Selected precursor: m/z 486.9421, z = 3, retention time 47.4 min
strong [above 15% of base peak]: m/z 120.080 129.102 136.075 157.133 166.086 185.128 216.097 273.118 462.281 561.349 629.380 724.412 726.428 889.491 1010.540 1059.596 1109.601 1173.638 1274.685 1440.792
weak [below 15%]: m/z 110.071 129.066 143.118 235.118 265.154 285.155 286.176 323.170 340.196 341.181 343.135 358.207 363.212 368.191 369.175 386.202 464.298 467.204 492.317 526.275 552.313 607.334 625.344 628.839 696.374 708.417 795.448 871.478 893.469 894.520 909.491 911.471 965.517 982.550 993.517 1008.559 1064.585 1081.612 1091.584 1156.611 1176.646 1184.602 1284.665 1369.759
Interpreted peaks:
y1 166.086
y2 265.154
y4 492.317
y5 629.380
y6 726.428
y7 889.491
y9 1059.596
y10 1173.638
y11 1274.685
b2 185.128
b3 286.176
y10-NH3 1156.611
y11-H2O^2+ 628.839
y12-H2O 1369.759
b6-H2O 552.313
b11-H2O 1176.646
a2 157.133
int TN 216.097
int PH 235.118
int TNG 273.118
int NGI 285.155
int PHK 363.212
int LTNG 386.202
int PHKV 462.281
int HKVV 464.298
int YPHK 526.275
int PHKVV 561.349
H immonium 110.071
F immonium 120.080
Y immonium 136.075
Peptide matches:
#1 ALTNGIYPHKVVF 99%
Chemical formula: C70H107N17O17 | Explained intensity: 67% | Bonds covered: 9 of 12 | Neutral mass: 1457.804 Da

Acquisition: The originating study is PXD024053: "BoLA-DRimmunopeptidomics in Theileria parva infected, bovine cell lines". Sample origin: Bos taurus. Immunopeptidomics of Theileria parva-infected bovine lymphocyte cell lines with defined BoLA genotypes, to identify parasite peptides presented by BoLA-I and BoLA-DR as candidate T-cell antigens. These runs hold BoLA-DR (ILA-21) eluted peptides from individual cell lines, split into pooled odd and even HPLC fractions. Cell lysis, BoLA-I depletion then BoLA-DR immunoaffinity capture (ILA-21), acid elution, RP-HPLC fractionation with odd/even pooling; nanoLC-MS/MS on PepMap C18, HCD top20 on Orbitrap Fusion Lumos or Q Exactive HF-X. Enzyme field: none; sample not digested.